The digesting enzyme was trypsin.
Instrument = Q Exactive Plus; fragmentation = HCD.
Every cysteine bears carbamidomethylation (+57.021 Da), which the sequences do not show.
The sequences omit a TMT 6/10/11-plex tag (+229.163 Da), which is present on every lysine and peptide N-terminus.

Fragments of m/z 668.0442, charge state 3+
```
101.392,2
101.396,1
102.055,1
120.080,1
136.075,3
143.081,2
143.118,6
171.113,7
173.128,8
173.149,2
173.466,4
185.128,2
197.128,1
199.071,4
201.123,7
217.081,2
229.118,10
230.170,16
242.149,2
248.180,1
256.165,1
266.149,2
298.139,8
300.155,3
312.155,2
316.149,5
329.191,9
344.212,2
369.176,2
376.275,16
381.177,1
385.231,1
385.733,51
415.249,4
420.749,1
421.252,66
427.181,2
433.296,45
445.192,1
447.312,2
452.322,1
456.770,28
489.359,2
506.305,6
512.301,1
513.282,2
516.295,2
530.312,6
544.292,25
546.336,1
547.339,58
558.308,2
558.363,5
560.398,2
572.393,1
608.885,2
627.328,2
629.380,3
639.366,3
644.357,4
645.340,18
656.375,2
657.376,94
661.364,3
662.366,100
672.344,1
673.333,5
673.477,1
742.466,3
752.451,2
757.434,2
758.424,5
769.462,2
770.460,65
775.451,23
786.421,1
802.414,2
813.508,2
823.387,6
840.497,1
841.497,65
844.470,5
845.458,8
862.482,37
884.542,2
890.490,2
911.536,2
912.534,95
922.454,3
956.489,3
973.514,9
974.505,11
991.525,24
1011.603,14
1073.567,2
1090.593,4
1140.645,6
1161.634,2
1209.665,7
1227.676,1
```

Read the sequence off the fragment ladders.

The precursor at m/z 668.0442, charge 3+, has a neutral mass of 2001.111 Da.

y ions read from the C-terminal end; the starting point is water plus a proton (19.018):
y1 376.275: +357.257 = K(+229.16)
y2 433.296: +57.021 = G
y3 547.339: +114.043 = N
y4 662.366: +115.027 = D
y5 775.451: +113.085 = L/I
y6 862.482: +87.031 = S
y7 991.525: +129.043 = E
y8 1090.593: +99.068 = V
y9 1161.634: +71.041 = A
Gap between the last y ion and the whole peptide (MH+): 840.48 = an unresolved gap

The b-ion series, read from the N-terminus, with a start of 1.007 (one proton):
b1 344.212: +343.205 = N with the terminal +229.16
b2 415.249: +71.037 = A
b3 544.292: +129.043 = E
b4 657.376: +113.084 = L/I
b5 770.460: +113.084 = L/I
b6 841.497: +71.037 = A
b7 912.534: +71.037 = A
b8 1011.603: +99.069 = V
b9 1140.645: +129.042 = E
b10 1227.676: +87.031 = S

Peptide matched to the spectrum: NAELLAAVESLDNGK, computed mass 2001.115 Da. Telling L from I takes more than these masses.

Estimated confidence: 0.99
Annotated peaks: 376.275 = y1; 433.296 = y2; 547.339 = y3; 662.366 = y4; 775.451 = y5; 862.482 = y6; 991.525 = y7; 1090.593 = y8; 1161.634 = y9; 344.212 = b1; 415.249 = b2; 544.292 = b3; 657.376 = b4; 770.460 = b5; 841.497 = b6; 912.534 = b7; 1011.603 = b8; 1140.645 = b9; 1227.676 = b10; 530.312 = y3-NH3; 644.357 = y4-H2O; 645.340 = y4-NH3; 757.434 = y5-H2O; 758.424 = y5-NH3; 844.470 = y6-H2O; 845.458 = y6-NH3; 973.514 = y7-H2O; 974.505 = y7-NH3; 1073.567 = y8-NH3; 639.366 = b4-H2O; 752.451 = b5-H2O; 1209.665 = b10-H2O; 516.295 = a3; 629.380 = a4; 742.466 = a5; 813.508 = a6; 884.542 = a7; 143.081 = internal-AA; 143.118 = internal-AV-CO; 171.113 = internal-AV; 173.128 = internal-SL-CO; 185.128 = internal-LA; 199.071 = internal-ES-H2O; 201.123 = internal-SL; 217.081 = internal-ES; 229.118 = internal-VE; 242.149 = internal-AAV; 256.165 = internal-LAA; 298.139 = internal-VES-H2O; 300.155 = internal-AVE; 316.149 = internal-VES; 445.192 = internal-ESLD; 102.055 = Imm-E; 230.170 = intact tag